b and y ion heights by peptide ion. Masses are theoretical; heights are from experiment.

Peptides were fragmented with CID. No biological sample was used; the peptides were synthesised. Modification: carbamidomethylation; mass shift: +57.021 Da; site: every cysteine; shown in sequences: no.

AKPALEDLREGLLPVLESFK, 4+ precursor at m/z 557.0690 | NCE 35
703.904 [100] "b13 2+"
410.234 [64] "y7 2+"
647.362 [60] "b12 2+"
819.461 [24] "y7"
501.956 [12] "b14 3+"
623.340 [12] "y5"
801.964 [11] "b15 2+"
469.605 [8] "b13 3+"
676.045 [7] "y18 3+"
510.256 [5] "y4"
534.979 [5] "b15 3+"
466.776 [4] "y8 2+"
722.408 [4] "y6"
590.820 [3] "b11 2+"
312.174 [2] "y5 2+"
431.910 [2] "b12 3+"
539.307 [2] "y14 3+"
572.673 [2] "b16 3+"
381.213 [1] "y3"

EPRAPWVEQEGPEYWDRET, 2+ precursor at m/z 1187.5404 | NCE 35
1123.019 [100] "y18 2+"
1074.493 [15] "y17 2+"
1152.496 [11] "y9"
405.209 [7] "y3"
1128.011 [7] "b18 2+"
869.379 [6] "y6"
1063.490 [5] "b17 2+"
1093.542 [5] "b9"
1222.585 [4] "b10"
1409.597 [4] "y11"
1969.871 [4] "b16"
836.441 [3] "b7"
965.484 [2] "b8"
1095.474 [2] "y8"
1376.659 [2] "b12"
1505.702 [2] "b13"
1920.840 [2] "y15"
1991.877 [2] "y16"

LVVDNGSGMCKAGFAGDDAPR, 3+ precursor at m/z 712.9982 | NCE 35
962.917 [100] "y19 2+"
913.383 [32] "y18 2+"
630.284 [25] "y6"
855.870 [18] "y17 2+"
701.321 [13] "y7"
798.848 [11] "y16 2+"
754.355 [10] "b15 2+"
905.411 [9] "y9"
726.822 [8] "y14 2+"
770.338 [7] "y15 2+"
848.390 [5] "y8"
933.411 [5] "b19 2+"
343.209 [4] "y3"
573.263 [4] "y5"
598.320 [4] "b6"
616.792 [4] "b12 2+"
685.352 [4] "b7"
458.236 [3] "y4"
552.775 [3] "y11 2+"
632.791 [3] "y12 2+"
645.302 [3] "b13 2+"
698.311 [3] "y13 2+"
840.379 [3] "b17 2+"
976.448 [3] "y10"
1012.452 [3] "y20 2+"
213.160 [2] "b2"
272.172 [2] "y2"
312.228 [1] "b3"
424.698 [1] "y8 2+"
427.255 [1] "b4"
581.273 [1] "b11 2+"
782.866 [1] "b16 2+"
897.893 [1] "b18 2+"

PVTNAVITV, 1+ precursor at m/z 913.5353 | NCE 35
582.325 [100] "b6"
695.409 [85] "b7"
796.456 [48] "b8"
483.256 [37] "b5"
412.219 [9] "b4"
298.176 [6] "b3"
717.414 [3] "y7"
616.366 [2] "y6"

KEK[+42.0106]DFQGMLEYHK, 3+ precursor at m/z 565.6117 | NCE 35
877.424 [100] "y7"
689.362 [95] "y5"
543.277 [65] "b4"
783.867 [57] "y12 2+"
576.278 [55] "y4"
774.861 [54] "b12 2+"
560.279 [53] "b9 2+"
690.346 [53] "b5"
875.426 [43] "b7"
439.215 [32] "y7 2+"
447.235 [28] "y3"
345.676 [25] "b5 2+"
1006.466 [25] "b8"
438.217 [22] "b7 2+"
503.737 [20] "b8 2+"
820.402 [19] "y6"
818.404 [18] "b6"
410.705 [17] "y6 2+"
576.779 [12] "y9 2+"
409.706 [11] "b6 2+"
428.250 [11] "b3"
719.345 [10] "y11 2+"
284.172 [9] "y2"
624.800 [5] "b10 2+"
634.292 [5] "y10 2+"
1005.482 [3] "y8"
1411.656 [3] "b11"
706.332 [2] "b11 2+"
1119.550 [2] "b9"
1248.593 [2] "b10"
288.642 [1] "y4 2+"

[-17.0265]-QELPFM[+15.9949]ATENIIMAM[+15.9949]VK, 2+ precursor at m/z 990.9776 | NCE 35
814.398 [100] "y14 2+"
595.294 [19] "y5"
1273.577 [18] "b11"
708.378 [15] "y6"
935.505 [14] "y8"
870.940 [12] "y15 2+"
1165.596 [11] "y10"
1236.633 [11] "y11"
1386.661 [11] "b12"
745.323 [9] "b6"
464.254 [8] "y4"
393.217 [7] "y3"
816.360 [7] "b7"
1064.548 [5] "y9"
1517.701 [5] "b13"
1588.739 [5] "b14"
618.820 [4] "y11 2+"
917.407 [4] "b8"
1383.668 [4] "y12"
354.166 [3] "b3"
598.287 [3] "b5"
821.462 [3] "y7"
765.872 [2] "y13 2+"
1160.493 [2] "b10"
468.256 [1] "y8 2+"
1046.450 [1] "b9"
1735.774 [1] "b15"

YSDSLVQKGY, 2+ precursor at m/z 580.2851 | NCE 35
594.325 [100] "y5"
489.748 [75] "b9 2+"
495.256 [74] "y4"
367.198 [73] "y3"
978.489 [73] "b9"
909.468 [54] "y8"
566.246 [44] "b5"
794.441 [41] "y7"
665.314 [40] "b6"
182.081 [38] "y1"
251.103 [31] "b2"
921.468 [31] "b8"
707.409 [29] "y6"
793.373 [29] "b7"
239.103 [28] "y2"
996.500 [25] "y9"
366.130 [14] "b3"
453.162 [14] "b4"
354.208 [13] "y6 2+"
498.753 [10] "y9 2+"
461.237 [6] "b8 2+"
455.237 [4] "y8 2+"

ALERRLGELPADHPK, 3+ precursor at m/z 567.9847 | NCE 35
661.365 [100] "b12 2+"
729.894 [94] "b13 2+"
463.264 [27] "b8 2+"
244.166 [21] "y2"
519.806 [12] "b9 2+"
381.224 [10] "y3"
664.341 [7] "y6"
235.640 [6] "b4 2+"
777.425 [3] "y7"
332.674 [2] "y6 2+"
603.851 [2] "b11 2+"
778.421 [2] "b14 2+"
314.171 [1] "b3"
739.457 [1] "b6"

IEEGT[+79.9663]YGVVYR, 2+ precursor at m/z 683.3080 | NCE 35
593.341 [100] "y5"
437.251 [75] "y3"
338.182 [49] "y2"
562.245 [32] "y9 2+"
626.766 [32] "y10 2+"
994.439 [28] "y8"
243.134 [27] "b2"
756.404 [27] "y6"
1123.482 [20] "y9"
536.319 [19] "y4"
372.177 [12] "b3"
773.275 [12] "b6"
610.212 [8] "b5"
937.418 [8] "y7"
929.365 [7] "b8"
429.198 [6] "b4"
469.213 [6] "y7 2+"
1028.434 [6] "b9"
497.723 [4] "y8 2+"
378.706 [2] "y6 2+"
830.297 [2] "b7"
1191.497 [1] "b10"

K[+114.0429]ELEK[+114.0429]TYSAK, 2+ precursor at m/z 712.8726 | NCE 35
1053.557 [100] "y8"
940.473 [59] "y7"
569.293 [47] "y5"
811.431 [42] "y6"
614.314 [38] "b4"
485.272 [31] "b3"
856.452 [27] "b5"
372.188 [25] "b2"
468.245 [24] "y4"
1120.563 [22] "b7"
305.182 [20] "y3"
1182.600 [19] "y9"
1278.632 [19] "b9"
957.500 [18] "b6"
591.804 [7] "y9 2+"
639.820 [7] "b9 2+"
1207.595 [7] "b8"
604.301 [4] "b8 2+"
527.282 [2] "y8 2+"
560.785 [2] "b7 2+"
428.730 [1] "b5 2+"

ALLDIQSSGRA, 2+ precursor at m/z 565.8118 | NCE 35
521.288 [100] "b10 2+"
605.300 [85] "y6"
477.242 [69] "y5"
473.751 [57] "y9 2+"
833.411 [54] "y8"
526.324 [48] "b5"
946.495 [36] "y9"
654.382 [33] "b6"
413.239 [31] "b4"
390.210 [29] "y4"
718.384 [29] "y7"
185.128 [16] "b2"
303.178 [14] "y3"
298.213 [13] "b3"
741.414 [13] "b7"
530.293 [7] "y10 2+"
828.446 [7] "b8"
246.156 [4] "y2"
359.696 [4] "y7 2+"
885.468 [3] "b9"

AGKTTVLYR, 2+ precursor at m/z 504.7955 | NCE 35
752.430 [100] "y6"
651.382 [67] "y5"
440.766 [56] "y7 2+"
451.266 [29] "y3"
358.208 [27] "b4"
469.277 [27] "y8 2+"
550.335 [24] "y4"
257.161 [18] "b3"
338.182 [15] "y2"
558.325 [13] "b6"
459.256 [11] "b5"
175.119 [9] "y1"
671.409 [7] "b7"
834.472 [7] "b8"
230.132 [2] "b5 2+"

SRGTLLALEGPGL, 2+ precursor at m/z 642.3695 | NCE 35
941.541 [100] "b9"
812.499 [82] "b8"
998.563 [65] "b10"
699.415 [63] "b7"
585.324 [53] "y6"
628.378 [52] "b6"
343.198 [48] "y4"
576.822 [37] "b12 2+"
472.240 [36] "y5"
286.176 [34] "y3"
656.361 [27] "y7"
515.294 [14] "b5"
769.445 [13] "y8"
548.311 [6] "b11 2+"
598.854 [6] "y12 2+"
882.529 [5] "y9"
1040.599 [5] "y11"
244.140 [3] "b2"
402.210 [3] "b4"
471.274 [3] "b9 2+"
499.785 [2] "b10 2+"
1152.637 [2] "b12"